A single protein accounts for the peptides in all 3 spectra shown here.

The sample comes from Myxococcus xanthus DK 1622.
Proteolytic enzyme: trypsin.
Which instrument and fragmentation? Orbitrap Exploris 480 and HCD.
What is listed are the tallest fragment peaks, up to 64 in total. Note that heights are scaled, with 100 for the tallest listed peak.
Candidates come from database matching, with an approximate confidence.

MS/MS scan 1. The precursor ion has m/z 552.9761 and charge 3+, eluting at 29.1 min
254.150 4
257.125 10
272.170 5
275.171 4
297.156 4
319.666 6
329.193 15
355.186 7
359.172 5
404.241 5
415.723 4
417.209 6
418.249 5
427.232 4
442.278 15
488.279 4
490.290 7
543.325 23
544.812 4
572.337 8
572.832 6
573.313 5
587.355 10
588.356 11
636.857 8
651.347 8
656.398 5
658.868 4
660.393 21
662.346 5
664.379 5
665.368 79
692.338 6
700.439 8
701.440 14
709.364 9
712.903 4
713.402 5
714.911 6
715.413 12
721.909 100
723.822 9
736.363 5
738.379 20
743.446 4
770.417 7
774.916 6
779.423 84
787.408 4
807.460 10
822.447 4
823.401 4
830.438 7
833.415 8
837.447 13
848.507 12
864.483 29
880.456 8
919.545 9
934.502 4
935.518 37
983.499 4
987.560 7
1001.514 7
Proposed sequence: VDLGERPFSLTLGRP
Confidence: 99%
Ion assignments:
721.909,y13++
779.423,y14++
665.368,y12++
543.325,y5
329.193,y3
442.278,y4
636.857,y11++
572.337,y10++
987.560,y9
1001.514,b9
770.417,y14-H2O++
272.170,y2
713.402,y13-NH3++
743.446,y7
983.499,b9-H2O
712.903,y13-H2O++

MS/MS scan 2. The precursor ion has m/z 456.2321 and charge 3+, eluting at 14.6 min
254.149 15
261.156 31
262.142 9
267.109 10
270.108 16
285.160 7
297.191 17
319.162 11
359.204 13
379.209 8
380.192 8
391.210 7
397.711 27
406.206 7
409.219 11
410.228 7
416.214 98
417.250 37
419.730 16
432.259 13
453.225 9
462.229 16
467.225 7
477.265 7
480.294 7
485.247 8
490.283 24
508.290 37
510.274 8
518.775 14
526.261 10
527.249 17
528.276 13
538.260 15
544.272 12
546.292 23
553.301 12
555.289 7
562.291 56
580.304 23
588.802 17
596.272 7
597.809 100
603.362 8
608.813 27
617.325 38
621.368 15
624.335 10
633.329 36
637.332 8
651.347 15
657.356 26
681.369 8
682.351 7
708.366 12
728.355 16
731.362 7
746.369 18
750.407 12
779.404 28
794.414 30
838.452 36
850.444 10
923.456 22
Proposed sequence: TAASLEHLQPGDK
Confidence: 90%
Ion assignments:
597.809,y11++
416.214,y4
562.291,y10++
633.329,y12++
794.414,y7
397.711,y7++
657.356,y6
923.456,y8
588.802,y11-H2O++
527.249,y5-NH3
270.108,internal PGD
462.229,y8++
518.775,y9++
544.272,y5
319.162,y3
267.109,internal EH
526.261,y5-H2O
262.142,y2
453.225,y8-H2O++
379.209,internal HLQ
380.192,internal LEH
467.225,internal SLEH

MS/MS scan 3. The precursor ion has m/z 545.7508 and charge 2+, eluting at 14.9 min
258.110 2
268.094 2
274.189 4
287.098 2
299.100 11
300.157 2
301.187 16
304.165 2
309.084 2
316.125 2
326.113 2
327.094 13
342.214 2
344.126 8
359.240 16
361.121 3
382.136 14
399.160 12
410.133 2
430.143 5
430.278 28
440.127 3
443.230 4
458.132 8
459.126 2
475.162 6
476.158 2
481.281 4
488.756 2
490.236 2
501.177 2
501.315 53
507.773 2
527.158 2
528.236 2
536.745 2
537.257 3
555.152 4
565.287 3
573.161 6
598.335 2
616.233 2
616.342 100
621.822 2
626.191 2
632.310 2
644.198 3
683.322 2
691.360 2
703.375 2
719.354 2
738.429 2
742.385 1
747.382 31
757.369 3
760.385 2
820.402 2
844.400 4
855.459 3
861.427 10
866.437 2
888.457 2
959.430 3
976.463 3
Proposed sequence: GGDNMDAALAR
Confidence: 99%
Ion assignments:
616.342,y6
501.315,y5
747.382,y7
430.278,y4
359.240,y3
327.094,b4-NH3
861.427,y8
458.132,b5-NH3
475.162,b5
573.161,b6-NH3
844.400,y8-NH3
959.430,y9-NH3
361.121,internal DNM
644.198,b7-NH3
598.335,y6-H2O
287.098,internal GDN
326.113,b4-H2O
258.110,internal DAA
342.214,y3-NH3
536.745,precursor-H2O++

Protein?
Heat shock protein 70 family protein (MXAN_5323, Q1D1K0).

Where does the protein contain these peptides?
GGDNMDAALAR (252-262), VDLGERPFSLTLGRP (499-513), TAASLEHLQPGDK (779-791).

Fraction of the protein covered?
Covered: 39 of 925 residues = 4%.